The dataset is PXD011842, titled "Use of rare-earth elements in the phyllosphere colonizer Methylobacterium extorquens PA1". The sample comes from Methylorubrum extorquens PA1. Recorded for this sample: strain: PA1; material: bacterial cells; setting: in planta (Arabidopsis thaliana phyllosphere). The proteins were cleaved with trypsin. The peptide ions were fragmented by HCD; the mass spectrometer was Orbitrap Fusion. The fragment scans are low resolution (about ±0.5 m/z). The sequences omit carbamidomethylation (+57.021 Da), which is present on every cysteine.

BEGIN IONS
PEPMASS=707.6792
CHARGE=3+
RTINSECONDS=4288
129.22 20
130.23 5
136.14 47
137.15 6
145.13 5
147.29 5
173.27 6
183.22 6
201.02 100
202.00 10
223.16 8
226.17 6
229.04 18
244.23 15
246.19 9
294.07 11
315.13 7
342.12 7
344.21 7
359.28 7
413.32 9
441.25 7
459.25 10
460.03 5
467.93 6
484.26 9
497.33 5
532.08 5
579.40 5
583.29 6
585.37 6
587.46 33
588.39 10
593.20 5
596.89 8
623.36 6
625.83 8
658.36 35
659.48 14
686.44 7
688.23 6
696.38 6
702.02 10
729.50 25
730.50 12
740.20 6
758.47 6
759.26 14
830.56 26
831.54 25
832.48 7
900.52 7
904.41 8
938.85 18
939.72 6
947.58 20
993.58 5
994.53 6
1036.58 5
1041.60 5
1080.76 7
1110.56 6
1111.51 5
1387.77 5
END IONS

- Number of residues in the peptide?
  Residues: 19.

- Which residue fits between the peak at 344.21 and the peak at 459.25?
  The step is 115.04; aspartate (D) has residue mass 115.03 and matches it.

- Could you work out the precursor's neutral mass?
  In daltons, 2120.016, from (m/z − 1.00728) × 3.

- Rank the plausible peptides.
  DIDDFKSGYSYTAAPMIVK
Certainty: 99%
Also possible: n/a

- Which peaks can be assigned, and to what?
  129.22 y1-H2O, 136.14 imm Y, 147.29 y1, 201.02 a2, 229.04 b2, 246.19 y2, 344.21 b3, 359.28 y3, 441.25 b4-H2O, 459.25 b4, 497.33 y9^2, 587.46 y5, 588.39 y5 isotope, 658.36 y6, 659.48 y6 isotope, 702.02 precursor-H2O^3, 729.50 y7, 730.50 y7 isotope, 758.47 y14^2, 759.26 b14-H2O^2 or b14-NH3^2, 830.56 y8, 938.85 b17^2 or y17-NH3^2, 993.58 y9, 994.53 y18-H2O^2, 1041.60 b9, 1080.76 y10, 1110.56 b10-H2O, 1387.77 y13

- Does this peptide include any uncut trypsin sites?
  Yes, 1; the enzyme did not cut after K6.

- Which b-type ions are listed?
  b2, b3, b4 and b9.